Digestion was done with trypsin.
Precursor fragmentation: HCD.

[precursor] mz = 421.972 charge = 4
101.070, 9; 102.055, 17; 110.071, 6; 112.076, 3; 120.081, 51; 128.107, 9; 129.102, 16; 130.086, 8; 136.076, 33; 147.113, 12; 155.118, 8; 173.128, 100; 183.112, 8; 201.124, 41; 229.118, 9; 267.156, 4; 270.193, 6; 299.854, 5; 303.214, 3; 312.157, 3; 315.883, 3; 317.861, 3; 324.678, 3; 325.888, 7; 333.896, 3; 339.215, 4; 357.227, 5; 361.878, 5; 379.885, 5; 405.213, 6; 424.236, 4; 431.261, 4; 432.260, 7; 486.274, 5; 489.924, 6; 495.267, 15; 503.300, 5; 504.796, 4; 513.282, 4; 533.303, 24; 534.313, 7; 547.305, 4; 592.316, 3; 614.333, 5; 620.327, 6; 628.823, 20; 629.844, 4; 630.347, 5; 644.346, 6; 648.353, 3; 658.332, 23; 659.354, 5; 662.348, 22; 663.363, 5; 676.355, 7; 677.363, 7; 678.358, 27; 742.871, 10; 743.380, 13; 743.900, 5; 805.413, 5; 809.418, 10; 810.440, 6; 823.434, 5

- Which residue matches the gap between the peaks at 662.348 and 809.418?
  The spacing of 147.070 matches phenylalanine (F), whose residue mass is 147.068.

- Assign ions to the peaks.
  y1 = 147.113, y2 = 303.214, y3 = 432.260, y4 = 533.303, y4(2+) = 267.156, y5 = 662.348, y6 = 809.418, y6(2+) = 405.213, y10(2+) = 628.823, y11(2+) = 678.358, b2 = 201.124, y1-H2O = 129.102, y1-NH3 = 130.086, b2-H2O = 183.112, b3-H2O = 312.157, a2 = 173.128, internal VE = 229.118, imm. E = 102.055, imm. F = 120.081, imm. Y = 136.076

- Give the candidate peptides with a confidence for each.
    TVEVGRAYFETERK (99%)

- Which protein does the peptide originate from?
  Eukaryotic peptide chain release factor GTP-binding subunit ERF3B (GSPT2, Q8IYD1), residues 268 to 281.

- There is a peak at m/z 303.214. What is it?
  m/z 303.214 is identified as y2, representing the last 2 residues (RK), charge 1+.

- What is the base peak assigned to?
  Identity of m/z 173.128: a2 - the first 2 residues (TV), charge 1+, minus CO.

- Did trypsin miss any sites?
  2 skipped, after R6 and R13.